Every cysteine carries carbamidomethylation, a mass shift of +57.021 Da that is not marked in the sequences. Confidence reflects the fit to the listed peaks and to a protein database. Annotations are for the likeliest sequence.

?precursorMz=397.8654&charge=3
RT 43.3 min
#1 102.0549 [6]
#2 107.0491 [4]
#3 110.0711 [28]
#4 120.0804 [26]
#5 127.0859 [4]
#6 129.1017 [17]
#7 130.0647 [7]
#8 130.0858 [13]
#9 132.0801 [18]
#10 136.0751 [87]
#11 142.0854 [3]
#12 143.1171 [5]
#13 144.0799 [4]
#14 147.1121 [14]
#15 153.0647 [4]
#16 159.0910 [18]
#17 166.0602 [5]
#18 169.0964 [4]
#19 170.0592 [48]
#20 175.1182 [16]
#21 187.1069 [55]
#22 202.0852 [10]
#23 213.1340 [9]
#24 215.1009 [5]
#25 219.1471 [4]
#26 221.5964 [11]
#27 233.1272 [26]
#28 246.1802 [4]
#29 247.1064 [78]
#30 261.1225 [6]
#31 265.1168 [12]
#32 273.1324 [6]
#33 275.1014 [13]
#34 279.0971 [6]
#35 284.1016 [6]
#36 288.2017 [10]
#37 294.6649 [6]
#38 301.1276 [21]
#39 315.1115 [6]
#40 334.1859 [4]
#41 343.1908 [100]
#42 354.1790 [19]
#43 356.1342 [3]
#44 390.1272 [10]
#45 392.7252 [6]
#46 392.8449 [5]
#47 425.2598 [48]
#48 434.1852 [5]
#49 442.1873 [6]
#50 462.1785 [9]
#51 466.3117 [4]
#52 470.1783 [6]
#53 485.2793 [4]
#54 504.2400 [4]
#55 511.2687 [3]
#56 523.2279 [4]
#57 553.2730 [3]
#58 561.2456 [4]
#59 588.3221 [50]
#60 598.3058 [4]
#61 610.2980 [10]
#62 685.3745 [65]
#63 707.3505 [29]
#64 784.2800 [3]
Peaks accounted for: 175.12 is y1 | 288.20 is y2 | 425.26 is y3 | 213.13 is y3 2+ | 588.32 is y4 | 294.66 is y4 2+ | 685.37 is y5 | 343.19 is y5 2+ | 392.73 is y6 2+ | 275.10 is b2-H2O | 390.13 is b3-H2O | 102.05 is a1 | 265.12 is a2 | 187.11 is internal DV-CO | 215.10 is internal DV | 233.13 is internal PY-CO | 261.12 is internal PY | 273.13 is internal YH-CO | 279.10 is internal YD | 301.13 is internal YH | 110.07 is immonium H | 136.08 is immonium Y
Potential peptides:
1. EYDVPYHIR, probability 90%
Chemical formula: C55H78N14O16 | Mass error: +2.0 ppm | Intensity explained: 57% | Measured neutral mass: 1190.574 Da | Order not shown by the fragments: E1-D3

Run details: Sample organism: Homo sapiens. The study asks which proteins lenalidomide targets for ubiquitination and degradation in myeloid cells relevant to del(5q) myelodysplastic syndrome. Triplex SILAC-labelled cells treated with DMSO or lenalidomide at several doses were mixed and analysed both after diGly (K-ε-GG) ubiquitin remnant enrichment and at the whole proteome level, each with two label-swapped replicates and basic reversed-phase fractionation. The digesting enzyme was trypsin. The fragments were produced by HCD.